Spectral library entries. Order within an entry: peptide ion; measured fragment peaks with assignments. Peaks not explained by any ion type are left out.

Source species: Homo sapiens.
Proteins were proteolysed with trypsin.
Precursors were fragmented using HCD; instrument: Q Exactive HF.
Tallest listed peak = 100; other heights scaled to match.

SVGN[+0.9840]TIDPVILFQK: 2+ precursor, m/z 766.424
<peaks>
101.071 11 <Imm-Q>
120.081 73 <Imm-F>
129.102 28 <y1-H2O>
130.086 15 <y1-NH3>
147.113 26 <y1>
159.113 100 <a2>
169.134 7 <internal PV-CO>
187.108 38 <b2>
187.144 10 <internal TI-CO>
197.129 9 <internal PV>
199.181 10 <internal IL-CO>
215.140 11 <internal TI>
217.081 6 <internal N[+0.9840]T>
226.119 10 <b3-H2O>
227.176 8 <internal IL>
233.165 10 <internal LF-CO>
244.130 7 <b3>
256.094 9 <internal GN[+0.9840]T-H2O>
258.145 11 <y2-NH3>
261.160 5 <internal LF>
274.104 14 <internal GN[+0.9840]T>
275.170 8 <y2>
276.134 5 <internal FQ>
310.213 9 <internal PVI>
312.156 9 <internal DPV>
359.155 6 <b4>
422.240 15 <y3>
425.239 9 <internal IDPV>
460.206 7 <b5>
535.324 25 <y4>
648.408 7 <y5>
844.529 45 <y7>
959.557 31 <y8>
1072.636 14 <y9>
1345.723 12 <y12>
</peaks>
Confidence: confident

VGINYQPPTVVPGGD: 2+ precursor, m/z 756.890
<peaks>
101.071 12 <Imm-Q>
129.102 14 <a2>
134.045 3 <y1>
136.076 28 <Imm-Y>
157.097 9 <b2>
212.103 11 <internal PGG>
248.088 8 <y3>
285.157 5 <internal GIN>
345.140 100 <y4>
353.220 3 <internal VVPG>
391.197 4 <internal INY>
444.210 8 <y5>
494.296 30 <internal PPTVV>
547.287 4 <b5>
658.326 4 <b6-NH3>
675.347 4 <b6>
838.429 12 <y9>
1069.566 3 <b10>
1168.633 4 <b11>
</peaks>
Confidence: confident